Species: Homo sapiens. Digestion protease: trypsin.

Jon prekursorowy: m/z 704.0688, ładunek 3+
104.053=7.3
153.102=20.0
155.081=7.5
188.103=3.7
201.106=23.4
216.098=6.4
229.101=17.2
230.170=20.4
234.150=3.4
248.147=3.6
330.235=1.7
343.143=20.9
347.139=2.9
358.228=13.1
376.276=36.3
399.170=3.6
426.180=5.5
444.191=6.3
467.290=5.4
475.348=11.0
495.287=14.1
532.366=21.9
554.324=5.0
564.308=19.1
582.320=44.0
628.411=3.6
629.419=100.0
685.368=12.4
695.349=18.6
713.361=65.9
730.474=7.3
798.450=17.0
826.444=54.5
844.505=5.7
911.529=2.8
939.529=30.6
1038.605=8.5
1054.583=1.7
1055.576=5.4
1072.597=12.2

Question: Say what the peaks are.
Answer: 376.276 y1, 475.348 y2, 532.366 y3, 629.419 y4, 844.505 y6, 1072.597 y8, 358.228 b1, 495.287 b2, 248.147 b2++, 582.320 b3, 713.361 b4, 826.444 b5, 939.529 b6, 1038.605 b7, 1054.583 y8-H2O, 1055.576 y8-NH3, 564.308 b3-H2O, 695.349 b4-H2O, 330.235 a1, 467.290 a2, 554.324 a3, 685.368 a4, 798.450 a5, 911.529 a6, 155.081 PG internal, 188.103 NT-CO internal, 201.106 PM-CO internal, 216.098 NT internal, 229.101 PM internal, 343.143 PMN internal, 347.139 MNT internal, 444.191 PMNT internal, 104.053 imm. M, 230.170 intact tag

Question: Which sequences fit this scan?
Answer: [TMT6plex]-QHSMILVPMNTPGVK[TMT6plex] [0.99]

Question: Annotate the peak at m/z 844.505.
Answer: What appears at m/z 844.505 is y6, namely the last 6 residues (NTPGVK), charge 1+.

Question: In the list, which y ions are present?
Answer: y1, y2, y3, y4, y6 and y8.